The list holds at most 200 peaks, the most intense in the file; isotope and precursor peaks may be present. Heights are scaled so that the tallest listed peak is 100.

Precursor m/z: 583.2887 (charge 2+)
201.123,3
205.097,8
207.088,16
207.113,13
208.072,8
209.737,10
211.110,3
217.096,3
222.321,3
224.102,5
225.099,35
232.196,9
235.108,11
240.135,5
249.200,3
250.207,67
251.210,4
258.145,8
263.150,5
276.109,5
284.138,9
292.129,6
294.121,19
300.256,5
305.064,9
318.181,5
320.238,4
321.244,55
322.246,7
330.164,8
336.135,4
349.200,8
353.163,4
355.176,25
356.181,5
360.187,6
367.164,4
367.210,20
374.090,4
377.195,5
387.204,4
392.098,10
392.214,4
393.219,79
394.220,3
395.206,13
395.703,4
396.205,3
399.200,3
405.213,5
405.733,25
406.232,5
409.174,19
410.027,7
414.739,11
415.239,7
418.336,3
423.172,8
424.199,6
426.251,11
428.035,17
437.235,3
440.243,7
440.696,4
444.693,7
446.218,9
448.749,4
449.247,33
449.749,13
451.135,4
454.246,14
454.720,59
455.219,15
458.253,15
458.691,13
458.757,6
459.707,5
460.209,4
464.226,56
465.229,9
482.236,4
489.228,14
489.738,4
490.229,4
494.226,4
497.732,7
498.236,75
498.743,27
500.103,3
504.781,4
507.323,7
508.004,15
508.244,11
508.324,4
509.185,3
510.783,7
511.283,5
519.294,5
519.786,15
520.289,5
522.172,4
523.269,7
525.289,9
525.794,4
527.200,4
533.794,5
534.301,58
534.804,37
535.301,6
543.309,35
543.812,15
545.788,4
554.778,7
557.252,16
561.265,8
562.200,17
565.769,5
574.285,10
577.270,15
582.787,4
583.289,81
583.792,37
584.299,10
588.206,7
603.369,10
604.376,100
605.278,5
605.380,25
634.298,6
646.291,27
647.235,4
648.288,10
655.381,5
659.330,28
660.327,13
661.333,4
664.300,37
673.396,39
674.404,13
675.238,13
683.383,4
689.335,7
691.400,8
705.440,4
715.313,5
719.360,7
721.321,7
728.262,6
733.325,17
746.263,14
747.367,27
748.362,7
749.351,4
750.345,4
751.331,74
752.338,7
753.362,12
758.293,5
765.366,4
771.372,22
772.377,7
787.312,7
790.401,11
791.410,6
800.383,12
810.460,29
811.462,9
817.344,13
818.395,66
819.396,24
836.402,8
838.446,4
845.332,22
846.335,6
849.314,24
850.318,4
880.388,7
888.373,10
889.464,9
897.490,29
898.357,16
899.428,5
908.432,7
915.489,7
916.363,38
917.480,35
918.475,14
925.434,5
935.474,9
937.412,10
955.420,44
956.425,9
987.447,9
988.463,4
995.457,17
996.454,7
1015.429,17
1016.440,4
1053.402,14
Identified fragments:
y2+ 250.207
y3+ 321.244
y4+ 507.323
y5+ 604.376
y6+ 771.372
y7+ 908.432
y7++ 454.720
y8+ 995.457
y8++ 498.236
y9++ 554.778
b3+ 258.145
b4+ 395.206
b5+ 562.200
b7+ 845.332
b7++ 423.172
b8+ 916.363
b8++ 458.691
b9+ 1015.429
y2-H2O+ 232.196
y6-H3PO4+ 673.396
y6-H2O+ 753.362
y7-H3PO4+ 810.460
y7-H3PO4++ 405.733
y8-H3PO4+ 897.490
y8-H3PO4++ 449.247
y8-H2O++ 489.228
b3-H2O+ 240.135
b4-H2O+ 377.195
b5-H3PO4+ 464.226
b7-H3PO4+ 747.367
b8-H3PO4+ 818.395
b8-H2O+ 898.357
a4+ 367.210
a7+ 817.344
a8+ 888.373
a9+ 987.447
precursor-H3PO4++ 534.301
precursor-H2O++ 574.285
precursor++ 583.289
int(LS) 201.123
int(SH-H2O) 207.088
int(SH) 225.099
int(PW) 284.138
int(HS[+79.9663]) 305.064
int(PWA) 355.176
int(SHS[+79.9663]) 392.098
int(S[+79.9663]PW) 451.135
int(PWAV) 454.246
int(S[+79.9663]PWA) 522.172
y2+ 13C 251.210
y3+ 13C 322.246
int(PWA) 13C 356.181
y7-H3PO4++ 13C 406.232
y8-H3PO4++ 13C 449.749
y7++ 13C 455.219
b5-H3PO4+ 13C 465.229
y4+ 13C 508.324
precursor-H3PO4++ 13C 534.804
precursor-H3PO4++ 13C2 535.301
precursor++ 13C 583.792
precursor++ 13C2 584.299
y5+ 13C 605.380
y6-H3PO4+ 13C 674.404
y6+ 13C 772.377
y7-H3PO4+ 13C 811.462
b8-H3PO4+ 13C 819.396
b7+ 13C 846.335
y8+ 13C 996.454
b9+ 13C 1016.440
Likeliest peptide: GLSHS[+79.9663]PWAVK[+4.0251] (99%)
PTMs: phosphorylation on S5 and a SILAC label on K10 | Molecular formula: C50H73[2H]4N14O16P | Monoisotopic mass: 1164.5631 Da | Precursor mass error: -0.2 ppm | Bond coverage: 9 of 9 | Protein: Lymphokine-activated killer T-cell-originated protein kinase (PBK, Q96KB5) | Location: 55-64 | Taxon: Homo sapiens | Neutral mass: 1164.563 Da

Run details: Biological source: Homo sapiens. The sample: strain: Jurkat (CD22BBz CAR clone) co-incubated with NALM6; material: cells; time: 15 min co-incubation; extract: phosphopeptides (TiO2 and Fe-NTA enrichment); fraction: high pH fraction 5. Peptides were generated by digestion with trypsin. Run on Q Exactive HF-X, fragmented with HCD.